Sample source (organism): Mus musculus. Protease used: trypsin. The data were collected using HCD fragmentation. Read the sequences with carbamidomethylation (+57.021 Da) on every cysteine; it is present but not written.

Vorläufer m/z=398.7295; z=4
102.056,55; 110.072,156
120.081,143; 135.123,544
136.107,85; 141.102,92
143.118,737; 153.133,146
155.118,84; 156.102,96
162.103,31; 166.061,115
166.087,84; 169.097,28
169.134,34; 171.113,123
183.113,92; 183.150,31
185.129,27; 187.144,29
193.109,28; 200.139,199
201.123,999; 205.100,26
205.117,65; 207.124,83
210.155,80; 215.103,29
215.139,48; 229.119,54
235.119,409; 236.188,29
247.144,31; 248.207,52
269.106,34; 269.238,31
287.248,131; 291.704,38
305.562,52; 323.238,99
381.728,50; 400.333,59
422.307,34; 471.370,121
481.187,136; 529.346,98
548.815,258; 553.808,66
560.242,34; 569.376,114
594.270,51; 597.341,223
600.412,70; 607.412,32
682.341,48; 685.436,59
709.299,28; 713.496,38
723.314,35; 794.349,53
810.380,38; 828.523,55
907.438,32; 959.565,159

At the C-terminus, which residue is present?
The residue is lysine (K).

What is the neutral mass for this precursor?
It comes to 1590.889 Da, via (m/z − 1.00728) × 4.

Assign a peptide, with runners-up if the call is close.
AVDIPHMDIEALK[+6.0201]K[+6.0201]
Chance of being right: 0.99

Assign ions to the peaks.
Imm-E = 102.056, Imm-H = 110.072, y1-18 = 135.123, y1-17 = 136.107, a2 = 143.118, y1 = 153.133, b2 = 171.113, y4^2 = 236.188, y2-18 = 269.238, y2 = 287.248, y5-18^2 = 291.704, y3 = 400.333, y4 = 471.370, internal PHMD = 481.187, y9^2 = 548.815, internal PHMDI = 594.270, y10^2 = 597.341, y5 = 600.412, y6 = 713.496, internal PHMDIE = 723.314, y7 = 828.523, y8 = 959.565